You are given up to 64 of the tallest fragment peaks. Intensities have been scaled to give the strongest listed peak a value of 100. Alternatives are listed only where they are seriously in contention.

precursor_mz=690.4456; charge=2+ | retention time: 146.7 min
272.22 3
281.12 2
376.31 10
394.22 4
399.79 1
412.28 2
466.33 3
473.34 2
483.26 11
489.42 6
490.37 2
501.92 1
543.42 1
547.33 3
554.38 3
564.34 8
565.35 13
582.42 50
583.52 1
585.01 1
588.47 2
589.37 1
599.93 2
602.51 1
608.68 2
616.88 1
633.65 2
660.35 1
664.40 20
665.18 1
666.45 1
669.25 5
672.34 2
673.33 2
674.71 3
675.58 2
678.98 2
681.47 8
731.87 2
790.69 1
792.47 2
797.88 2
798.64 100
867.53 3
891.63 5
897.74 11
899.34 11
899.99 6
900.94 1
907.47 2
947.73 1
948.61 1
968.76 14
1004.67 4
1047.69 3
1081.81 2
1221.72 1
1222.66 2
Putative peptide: NPSIAVPIVLK(tmt), 99%
PTMs: a TMT 6/10/11-plex tag on K11; Elemental formula: C62[13C]4H115N14[15N]O16; Precursor mass error: +1.1 ppm; Order not shown by the fragments: N1-S3, P7-I8
Annotation: y1 = 376.31 | y2 = 489.42 | y3 = 588.47 | y5 = 798.64 | y6 = 897.74 | y7 = 968.76 | y8 = 1081.81 | b5 = 483.26 | b6 = 582.42 | b9 = 891.63 | b10 = 1004.67 | b3-H2O = 281.12 | b4-H2O = 394.22 | b5-NH3 = 466.33 | b6-H2O = 564.34 | b6-NH3 = 565.35 | a6 = 554.38 | p-H2O²⁺ = 681.47 | y2 isotope = 490.37 | b6 isotope = 583.52 | y3 isotope = 589.37

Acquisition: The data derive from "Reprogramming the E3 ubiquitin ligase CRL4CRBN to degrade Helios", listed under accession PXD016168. Sample organism: Homo sapiens. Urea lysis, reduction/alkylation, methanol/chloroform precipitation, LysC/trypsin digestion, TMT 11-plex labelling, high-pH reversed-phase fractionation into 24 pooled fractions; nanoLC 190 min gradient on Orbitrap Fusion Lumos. Sample details: run type: fraction series; strain: Jurkat; material: cells; health: T-cell acute lymphoblastic leukemia cell line; time: 4 hours; tmt channels: vehicle (DMSO) x3, ALV1 1 µM, ALV2 1 µM; fraction: 16. For digestion, trypsin was used. Instrument: Orbitrap Fusion Lumos (fragmentation by CID). Fragment m/z values are accurate only to about 0.5.